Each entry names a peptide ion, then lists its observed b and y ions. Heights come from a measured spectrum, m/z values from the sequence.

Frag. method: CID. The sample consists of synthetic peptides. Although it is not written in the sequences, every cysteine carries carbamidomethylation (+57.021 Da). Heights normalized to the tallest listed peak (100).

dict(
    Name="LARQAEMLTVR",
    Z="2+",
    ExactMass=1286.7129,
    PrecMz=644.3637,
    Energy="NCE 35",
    peak_mz=np.array([185.1284, 270.6663, 274.1874, 341.2296, 374.7047, 375.2350, 400.7078, 457.2498, 469.2881, 488.3191, 507.7737, 540.3253, 552.3032, 557.3079, 587.8217, 619.3596, 669.3679, 748.4022, 800.4083, 819.4393, 913.4924, 947.4979, 1014.5401, 1113.6085]),
    rel_int=np.array([3, 11, 8, 36, 3, 21, 75, 3, 16, 13, 17, 11, 17, 10, 11, 100, 78, 32, 24, 49, 38, 63, 22, 52]),
    annotation=["b2", "b5++", "y2", "b3", "y6++", "y3", "b7++", "b8++", "b4", "y4", "b9++", "b5", "y9++", "b10++", "y10++", "y5", "b6", "y6", "b7", "y7", "b8", "y8", "b9", "b10"]
)

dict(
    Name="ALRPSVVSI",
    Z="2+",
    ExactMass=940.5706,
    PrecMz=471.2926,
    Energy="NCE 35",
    peak_mz=np.array([219.1339, 318.2024, 341.2296, 362.2292, 405.7452, 601.3555, 624.3828, 723.4512, 757.4567, 810.4832]),
    rel_int=np.array([57, 12, 18, 9, 65, 16, 25, 100, 2, 31]),
    annotation=["y2", "y3", "b3", "b7++", "b8++", "y6", "b6", "b7", "y7", "b8"]
)

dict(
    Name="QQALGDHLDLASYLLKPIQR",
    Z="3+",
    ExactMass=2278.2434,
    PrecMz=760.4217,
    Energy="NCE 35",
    peak_mz=np.array([303.1775, 321.2083, 416.2616, 434.2924, 441.2456, 489.7356, 498.2671, 513.3143, 515.8240, 559.3400, 581.7962, 594.8586, 613.2940, 625.3122, 641.4093, 651.4006, 706.8439, 708.9141, 754.4934, 819.9279, 833.9856, 863.4370, 867.5775, 883.9754, 891.4991, 920.0098, 932.5018, 976.5518, 978.4639, 989.0438, 1012.0704, 1030.6407, 1053.0731, 1076.0996, 1091.5480, 1117.6729, 1162.5851, 1188.7100, 1301.7939]),
    rel_int=np.array([3, 3, 4, 5, 3, 3, 1, 92, 14, 9, 3, 26, 16, 21, 48, 45, 6, 18, 34, 1, 56, 4, 18, 3, 22, 100, 4, 39, 1, 3, 57, 5, 5, 4, 3, 8, 1, 1, 4]),
    annotation=["y2", "y5++", "y3", "y7++", "b4", "b9++", "b5", "y4", "y8++", "y9++", "b11++", "y10++", "b6", "b12++", "y5", "y11++", "b13++", "y12++", "y6", "b15++", "y14++", "b8", "y7", "b16++", "y15++", "y16++", "b17++", "y17++", "b9", "b18++", "y18++", "y8", "b19++", "y19++", "b10", "y9", "b11", "y10", "y11"]
)

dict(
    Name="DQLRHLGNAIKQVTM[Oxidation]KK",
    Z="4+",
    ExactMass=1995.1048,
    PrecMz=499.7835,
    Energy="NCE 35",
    peak_mz=np.array([147.1128, 211.6252, 217.4505, 244.0928, 250.8108, 255.1452, 257.1426, 262.1490, 275.2078, 311.6833, 312.1666, 325.6721, 331.2038, 335.8457, 354.8828, 357.1768, 373.5403, 375.7126, 382.2141, 392.8972, 410.7249, 411.9043, 416.2387, 422.2432, 439.7600, 449.5990, 458.9249, 467.7463, 503.2649, 513.2780, 523.2908, 525.6302, 531.8206, 547.3190, 559.8069, 574.6420, 585.0137, 588.8421, 617.3528, 622.3593, 623.8544, 627.6999, 650.3369, 673.8948, 687.8837, 737.4178, 742.4243, 750.4178, 763.4210, 787.9417, 820.4424, 861.4594, 878.5128, 1005.5225, 1118.6066]),
    rel_int=np.array([5, 1, 3, 12, 3, 4, 4, 1, 3, 14, 10, 26, 1, 4, 5, 10, 4, 22, 27, 1, 15, 7, 7, 15, 14, 33, 32, 48, 55, 12, 26, 10, 11, 40, 49, 12, 99, 15, 73, 48, 100, 16, 49, 21, 7, 7, 5, 14, 7, 8, 3, 15, 4, 4, 5]),
    annotation=["y1", "y3++", "b5+++", "b2", "y6+++", "b6+++", "b4++", "y4++", "y2", "y5++", "b8+++", "b5++", "y8+++", "b9+++", "y9+++", "b3", "b10+++", "y6++", "b6++", "y10+++", "b7++", "y11+++", "b11+++", "y3", "y7++", "y12+++", "b12+++", "b8++", "b9++", "b4", "y4", "b14+++", "y9++", "y14+++", "b10++", "b15+++", "y15+++", "y10++", "y11++", "y5", "b11++", "y16+++", "b5", "y12++", "b12++", "b13++", "y13++", "y6", "b6", "b14++", "b7", "b15++", "y7", "b9", "b10"]
)

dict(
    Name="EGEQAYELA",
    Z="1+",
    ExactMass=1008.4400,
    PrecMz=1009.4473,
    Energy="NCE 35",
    peak_mz=np.array([444.1725, 495.2449, 515.2096, 566.2820, 678.2729, 694.3406, 807.3156, 823.3832, 920.3996]),
    rel_int=np.array([2, 1, 5, 1, 16, 3, 41, 1, 100]),
    annotation=["b4", "y4", "b5", "y5", "b6", "y6", "b7", "y7", "b8"]
)

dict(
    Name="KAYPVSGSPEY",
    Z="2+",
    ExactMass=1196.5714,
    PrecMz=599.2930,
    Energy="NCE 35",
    peak_mz=np.array([182.0812, 200.1394, 311.1237, 363.2027, 408.1765, 444.2347, 460.2554, 495.2086, 508.7560, 552.2300, 559.3239, 639.2620, 646.3559, 703.3774, 738.3304, 790.4094, 835.3832, 887.4622, 998.4465, 1016.5048]),
    rel_int=np.array([13, 3, 2, 57, 86, 3, 2, 17, 26, 12, 51, 36, 22, 10, 3, 100, 89, 4, 8, 64]),
    annotation=["y1", "b2", "y2", "b3", "y3", "b9++", "b4", "y4", "b10++", "y5", "b5", "y6", "b6", "b7", "y7", "b8", "y8", "b9", "y9", "b10"]
)

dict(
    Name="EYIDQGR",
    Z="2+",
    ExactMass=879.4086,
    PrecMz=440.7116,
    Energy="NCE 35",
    peak_mz=np.array([175.1190, 232.1404, 293.1132, 294.6586, 360.1990, 376.1903, 406.1973, 475.2259, 521.2242, 588.3100]),
    rel_int=np.array([3, 49, 8, 30, 55, 1, 5, 100, 5, 20]),
    annotation=["y1", "y2", "b2", "y5++", "y3", "y6++", "b3", "y4", "b4", "y5"]
)

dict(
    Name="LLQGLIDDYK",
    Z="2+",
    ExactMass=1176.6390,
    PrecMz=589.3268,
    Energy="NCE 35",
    peak_mz=np.array([227.1754, 310.1761, 327.1607, 355.2340, 412.2554, 425.2031, 476.2427, 525.3395, 532.7848, 540.2300, 638.4236, 653.3141, 753.4505, 766.3981, 823.4196, 868.4775, 951.4782, 1031.5408, 1064.5623]),
    rel_int=np.array([20, 25, 3, 17, 6, 9, 86, 18, 15, 36, 11, 46, 6, 13, 100, 23, 78, 5, 3]),
    annotation=["b2", "y2", "y5++", "b3", "b4", "y3", "y8++", "b5", "y9++", "y4", "b6", "y5", "b7", "y6", "y7", "b8", "y8", "b9", "y9"]
)

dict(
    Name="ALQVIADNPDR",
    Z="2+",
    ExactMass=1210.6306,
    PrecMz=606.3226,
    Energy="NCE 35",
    peak_mz=np.array([185.1284, 290.1459, 313.1870, 387.1987, 400.6985, 412.2554, 501.2416, 514.2620, 525.3395, 570.8040, 596.3766, 616.2686, 687.3057, 711.4036, 800.3897, 825.4465, 899.4581, 922.4993, 1027.5167, 1037.5262]),
    rel_int=np.array([2, 2, 23, 28, 1, 36, 31, 37, 55, 4, 29, 57, 100, 15, 65, 18, 35, 2, 4, 3]),
    annotation=["b2", "y2", "b3", "y3", "y7++", "b4", "y4", "y9++", "b5", "y10++", "b6", "y5", "y6", "b7", "y7", "b8", "y8", "b9", "y9", "b10"]
)